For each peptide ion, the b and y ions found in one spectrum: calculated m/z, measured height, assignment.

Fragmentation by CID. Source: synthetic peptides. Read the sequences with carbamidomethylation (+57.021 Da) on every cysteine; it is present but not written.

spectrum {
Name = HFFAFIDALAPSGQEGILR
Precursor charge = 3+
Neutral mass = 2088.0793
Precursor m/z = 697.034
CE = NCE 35
201.147/1 (y3++)
285.135/2 (b2)
288.203/28 (y2)
294.179/1 (y5++)
358.208/1 (y6++)
382.200/13 (b6++)
401.287/18 (y3)
432.203/3 (b3)
439.713/40 (b7++)
458.309/35 (y4)
475.232/179 (b8++)
478.762/626 (y9++)
503.240/6 (b4)
514.280/159 (y10++)
531.774/816 (b9++)
567.293/1000 (b10++)
570.822/16 (y11++)
587.351/21 (y5)
606.341/10 (y12++)
615.819/13 (b11++)
650.309/30 (b5)
659.335/40 (b12++)
663.854/13 (y13++)
687.846/66 (b13++)
715.410/15 (y6)
720.396/1 (y14++)
751.875/15 (b14++)
763.393/13 (b6)
772.431/55 (y7)
816.396/36 (b15++)
829.449/1 (y16++)
844.907/30 (b16++)
859.463/30 (y8)
878.420/32 (b7)
901.449/93 (b17++)
949.457/252 (b8)
956.516/919 (y9)
976.517/1 (y18++)
1027.553/82 (y10)
1062.541/90 (b9)
1133.578/203 (b10)
1140.637/6 (y11)
1326.701/1 (y13)
1374.684/1 (b13)
}

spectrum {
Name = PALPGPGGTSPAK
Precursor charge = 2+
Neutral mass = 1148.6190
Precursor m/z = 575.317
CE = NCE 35
169.097/85 (b2)
218.150/1 (y2)
282.181/250 (b3)
315.203/9 (y3)
357.693/8 (y8++)
379.234/19 (b4)
386.203/5 (y9++)
402.235/9 (y4)
434.730/115 (y10++)
436.255/19 (b5)
491.272/274 (y11++)
503.282/2 (y5)
526.790/2 (y12++)
533.308/2 (b6)
560.304/8 (y6)
590.330/3 (b7)
647.351/2 (b8)
714.378/41 (y8)
748.399/3 (b9)
771.400/31 (y9)
835.431/12 (b10)
868.452/1000 (y10)
932.484/1 (b11)
981.536/49 (y11)
1003.521/5 (b12)
1052.573/6 (y12)
}

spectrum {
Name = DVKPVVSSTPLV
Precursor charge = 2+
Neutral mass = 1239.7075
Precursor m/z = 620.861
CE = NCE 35
215.103/21 (b2)
231.170/20 (y2)
319.697/1 (b6++)
328.223/642 (y3)
343.198/56 (b3)
363.213/4 (b7++)
429.271/95 (y4)
440.250/8 (b4)
457.253/15 (b9++)
505.779/49 (b10++)
513.813/123 (y10++)
516.303/41 (y5)
539.319/84 (b5)
562.322/237 (b11++)
603.335/845 (y6)
638.387/506 (b6)
702.403/62 (y7)
725.419/95 (b7)
801.472/5 (y8)
812.451/94 (b8)
898.524/403 (y9)
913.499/1000 (b9)
1010.552/3 (b10)
1026.619/97 (y10)
1123.636/47 (b11)
1125.688/2 (y11)
}

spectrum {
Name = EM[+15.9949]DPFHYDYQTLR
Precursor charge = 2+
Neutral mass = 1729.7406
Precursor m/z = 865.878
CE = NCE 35
277.085/2 (b2)
288.203/10 (y2)
387.150/1 (b6++)
389.251/32 (y3)
392.112/20 (b3)
398.203/4 (y6++)
468.681/1 (b7++)
479.735/1 (y7++)
489.165/1 (b4)
517.309/38 (y4)
526.195/5 (b8++)
548.265/186 (y8++)
607.727/3 (b9++)
621.799/28 (y9++)
636.233/13 (b5)
670.325/1000 (y10++)
680.373/355 (y5)
722.280/3 (b11++)
727.839/128 (y11++)
773.292/58 (b6)
795.400/204 (y6)
801.356/147 (y12++)
936.356/52 (b7)
958.463/397 (y7)
1051.383/111 (b8)
1095.522/219 (y8)
1214.446/12 (b9)
1242.590/24 (y9)
1339.643/132 (y10)
1342.505/14 (b10)
1443.552/4 (b11)
1454.670/23 (y11)
1556.636/15 (b12)
}

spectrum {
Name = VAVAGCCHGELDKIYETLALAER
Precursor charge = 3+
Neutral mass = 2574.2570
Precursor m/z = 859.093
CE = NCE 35
270.181/34 (b3)
280.164/9 (y5++)
304.162/23 (y2)
341.218/47 (b4)
375.199/121 (y3)
387.229/7 (y7++)
398.240/25 (b5)
428.184/14 (b8++)
456.694/26 (b9++)
488.283/163 (y4)
521.216/16 (b10++)
558.270/68 (b6)
559.320/414 (y5)
635.271/45 (b12++)
653.872/214 (y11++)
672.404/229 (y6)
699.319/259 (b13++)
711.385/150 (y12++)
718.301/65 (b7)
755.861/832 (b14++)
767.927/229 (y13++)
773.452/455 (y7)
832.449/125 (y14++)
837.392/464 (b15++)
902.494/641 (y8)
912.381/25 (b9)
929.489/153 (y16++)
952.438/123 (b17++)
1008.979/168 (b18++)
1009.504/263 (y17++)
1041.424/163 (b10)
1044.498/151 (b19++)
1065.557/1000 (y9)
1089.520/267 (y18++)
1101.040/59 (b20++)
1136.559/84 (b21++)
1154.508/539 (b11)
1178.642/277 (y10)
1201.080/78 (b22++)
1203.083/144 (y21++)
1269.535/245 (b12)
1306.737/42 (y11)
1397.630/71 (b13)
1421.763/20 (y12)
1534.848/20 (y13)
1720.912/7 (y15)
}

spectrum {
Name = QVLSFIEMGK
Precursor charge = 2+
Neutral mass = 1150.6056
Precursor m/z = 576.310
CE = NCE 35
204.134/145 (y2)
228.134/146 (b2)
289.154/14 (y5++)
335.175/380 (y3)
341.218/106 (b3)
362.689/38 (y6++)
406.205/48 (y7++)
428.250/51 (b4)
462.747/465 (y8++)
464.217/856 (y4)
512.281/99 (y9++)
577.301/9 (y5)
688.403/35 (b6)
724.370/923 (y6)
811.402/1000 (y7)
817.445/39 (b7)
924.486/661 (y8)
948.486/22 (b8)
1005.507/381 (b9)
1023.554/42 (y9)
}

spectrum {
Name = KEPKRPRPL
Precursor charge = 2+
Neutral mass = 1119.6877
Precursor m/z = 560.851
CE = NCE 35
229.155/29 (y2)
242.150/4 (b4++)
258.145/24 (b2)
320.200/3 (b5++)
355.198/1 (b3)
385.256/9 (y3)
432.282/1000 (y7++)
446.777/162 (b7++)
482.309/148 (y4)
483.293/45 (b4)
495.304/97 (b8++)
496.804/75 (y8++)
638.410/20 (y5)
639.394/68 (b5)
736.446/13 (b6)
766.505/18 (y6)
863.557/45 (y7)
892.548/23 (b7)
992.600/31 (y8)
}

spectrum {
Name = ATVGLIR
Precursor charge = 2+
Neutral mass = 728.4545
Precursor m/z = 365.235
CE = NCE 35
173.092/319 (b2)
175.119/34 (y1)
272.160/33 (b3)
279.192/272 (y5++)
288.203/116 (y2)
329.182/104 (b4)
329.716/104 (y6++)
401.287/85 (y3)
442.266/57 (b5)
458.309/666 (y4)
555.350/24 (b6)
557.377/1000 (y5)
658.425/9 (y6)
}

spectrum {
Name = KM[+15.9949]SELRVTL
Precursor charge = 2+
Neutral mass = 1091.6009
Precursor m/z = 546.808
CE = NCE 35
233.150/71 (y2)
276.138/93 (b2)
301.205/3 (y5++)
303.152/1 (b5++)
332.218/19 (y3)
363.170/15 (b3)
365.727/2 (y6++)
381.202/74 (b6++)
409.243/3 (y7++)
430.737/123 (b7++)
481.260/460 (b8++)
482.760/120 (y8++)
488.319/126 (y4)
492.212/133 (b4)
601.403/366 (y5)
605.296/22 (b5)
730.446/102 (y6)
761.397/36 (b6)
817.478/799 (y7)
860.466/48 (b7)
961.514/11 (b8)
964.513/1000 (y8)
}